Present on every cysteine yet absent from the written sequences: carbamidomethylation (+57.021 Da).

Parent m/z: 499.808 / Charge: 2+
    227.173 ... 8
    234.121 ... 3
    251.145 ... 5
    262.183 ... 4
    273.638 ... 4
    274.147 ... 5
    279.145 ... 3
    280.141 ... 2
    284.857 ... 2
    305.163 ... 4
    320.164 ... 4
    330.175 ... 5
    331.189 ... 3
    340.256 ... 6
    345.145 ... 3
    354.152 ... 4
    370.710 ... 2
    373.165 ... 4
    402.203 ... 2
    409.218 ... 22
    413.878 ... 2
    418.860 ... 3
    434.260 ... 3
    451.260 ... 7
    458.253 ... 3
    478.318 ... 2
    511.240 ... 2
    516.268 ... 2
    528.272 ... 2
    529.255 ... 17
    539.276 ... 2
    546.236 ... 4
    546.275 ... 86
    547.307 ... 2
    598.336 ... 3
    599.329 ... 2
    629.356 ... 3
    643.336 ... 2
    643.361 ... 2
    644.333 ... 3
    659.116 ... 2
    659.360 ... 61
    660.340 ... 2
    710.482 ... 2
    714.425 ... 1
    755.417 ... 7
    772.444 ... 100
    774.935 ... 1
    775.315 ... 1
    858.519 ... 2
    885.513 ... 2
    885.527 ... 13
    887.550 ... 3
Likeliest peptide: LLLIHSFR
Reliability: 0.99
Share of listed intensity explained: 75%
Bond coverage: 5 of 7
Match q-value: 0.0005
Neutral mass: 997.601 Da
Peak labels: {"409.218": "y3", "546.275": "y4", "273.638": "y4++", "659.360": "y5", "772.444": "y6", "885.527": "y7", "227.173": "b2", "340.256": "b3", "305.163": "y2-NH3", "528.272": "y4-H2O", "529.255": "y4-NH3", "755.417": "y6-NH3", "434.260": "y7-H2O++"}

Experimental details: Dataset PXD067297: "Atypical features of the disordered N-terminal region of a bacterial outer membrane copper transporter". Origin (species): Caulobacter vibrioides NA1000. Sample details: strain: NA1000; medium: PYE. Proteins were cut into peptides with trypsin. Acquired on timsTOF Pro.